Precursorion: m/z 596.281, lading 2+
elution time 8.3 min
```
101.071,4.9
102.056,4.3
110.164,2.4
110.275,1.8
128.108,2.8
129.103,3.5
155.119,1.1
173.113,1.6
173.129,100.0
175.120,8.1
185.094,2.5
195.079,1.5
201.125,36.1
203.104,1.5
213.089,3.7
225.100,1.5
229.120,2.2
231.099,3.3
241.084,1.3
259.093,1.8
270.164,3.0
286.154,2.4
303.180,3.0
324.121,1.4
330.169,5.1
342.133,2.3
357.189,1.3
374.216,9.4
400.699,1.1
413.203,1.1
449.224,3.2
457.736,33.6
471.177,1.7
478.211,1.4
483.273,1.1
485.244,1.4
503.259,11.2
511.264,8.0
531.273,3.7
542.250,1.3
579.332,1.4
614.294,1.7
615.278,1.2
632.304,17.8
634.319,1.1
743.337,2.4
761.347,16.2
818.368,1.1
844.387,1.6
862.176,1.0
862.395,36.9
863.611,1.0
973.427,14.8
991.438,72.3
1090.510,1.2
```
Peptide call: TVETEEEAQR
Assignment confidence: almost certain, 99%
Molecular formula: C47H78N14O22
Monoisotopic mass: 1190.5415 Da
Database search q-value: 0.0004
Source protein: Acetolactate synthase (SAMN02745219_01101, A0A1M6E5D1)
Residues: 505-514
Neutral mass: 1190.547 Da
Peptide ends: one end was not made by the enzyme
Peak assignments:
  101.071 Q immonium
  102.056 E immonium
  173.129 a(2)
  175.120 y(1)
  201.125 b(2)
  203.104 ET-CO internal
  213.089 ET-H2O internal
  229.120 VE internal
  231.099 ET internal
  241.084 EE-H2O internal
  259.093 EE internal
  286.154 y(2)-NH3
  303.180 y(2)
  330.169 b(3)
  357.189 y(3)-NH3
  374.216 y(3)
  413.203 b(4)-H2O
  503.259 y(4)
  542.250 b(5)-H2O
  614.294 y(5)-H2O
  615.278 y(5)-NH3
  632.304 y(5)
  743.337 y(6)-H2O
  761.347 y(6)
  844.387 y(7)-H2O
  862.395 y(7)
  973.427 y(8)-H2O
  991.438 y(8)
  1090.510 y(9)

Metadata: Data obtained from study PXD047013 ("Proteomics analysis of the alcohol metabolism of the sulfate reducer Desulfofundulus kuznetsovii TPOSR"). The sample under study is from Desulfofundulus sp. TPOSR. Experimental condition: strain: TPOSR (DSM 110707); genome: GCF_011393055.1; material: cells; time: mid-exponential phase. The protease here was trypsin. The fragmentation method was HCD, and the measurements were made on Orbitrap Exploris 480.